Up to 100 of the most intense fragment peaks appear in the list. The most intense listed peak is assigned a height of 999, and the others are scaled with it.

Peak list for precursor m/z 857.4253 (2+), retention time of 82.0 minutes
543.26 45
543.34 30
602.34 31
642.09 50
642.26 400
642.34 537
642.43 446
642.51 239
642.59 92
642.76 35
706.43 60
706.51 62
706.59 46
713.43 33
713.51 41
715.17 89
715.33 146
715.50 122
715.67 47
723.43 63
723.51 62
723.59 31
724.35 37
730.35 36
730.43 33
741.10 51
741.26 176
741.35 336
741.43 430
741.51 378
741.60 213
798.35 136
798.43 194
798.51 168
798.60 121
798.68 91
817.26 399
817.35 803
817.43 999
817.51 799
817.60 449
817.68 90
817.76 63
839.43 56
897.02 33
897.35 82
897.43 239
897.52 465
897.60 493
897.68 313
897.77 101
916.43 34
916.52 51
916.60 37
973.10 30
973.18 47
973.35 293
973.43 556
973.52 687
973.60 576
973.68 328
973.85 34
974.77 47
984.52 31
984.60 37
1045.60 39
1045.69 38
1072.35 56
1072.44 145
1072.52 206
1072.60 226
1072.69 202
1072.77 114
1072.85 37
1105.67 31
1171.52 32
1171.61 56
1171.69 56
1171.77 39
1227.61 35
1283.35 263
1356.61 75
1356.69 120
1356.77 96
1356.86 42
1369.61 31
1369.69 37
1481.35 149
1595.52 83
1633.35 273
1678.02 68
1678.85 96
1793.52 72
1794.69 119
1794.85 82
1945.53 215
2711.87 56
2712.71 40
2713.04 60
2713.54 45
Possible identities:
* (-17.03)-QLGFNVVGVSQDEPNK	confident
Modified residues: cyclisation to pyroglutamate on the N-terminus
Precursor error: -0.5 ppm
Bonds covered: 9 of 15
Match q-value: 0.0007
Measured neutral mass: 1712.836 Da
Residues the ladder does not order: Q1-N5, P14-K16
Assignments: 602.34 (y5); 730.35 (y6); 817.43 (y7); 916.52 (y8); 973.52 (y9); 1072.60 (y10); 1171.69 (y11); 543.26 (b5); 642.34 (b6); 741.43 (b7); 798.43 (b8); 897.60 (b9); 984.60 (b10); 1227.61 (b12); 1356.69 (b13); 723.43 (b7-H2O)

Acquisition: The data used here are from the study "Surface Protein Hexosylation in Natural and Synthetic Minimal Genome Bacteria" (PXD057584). Species listed for the study: Mycoplasmoides genitalium G37 and Mycoplasma mycoides subsp. capri str. GM12. Sample details: strain: JCVI-Syn3A; material: membrane-enriched cell fraction; genotype: synthetic minimal genome; medium: SP4 medium with 3 mg/mL maltose; time: stationary phase; extract: trypsin/Lys-C digest, C18 cleanup. The sample was digested using trypsin. Spectra were acquired on LTQ Orbitrap Velos Pro. Fragment m/z values are accurate only to about 0.5.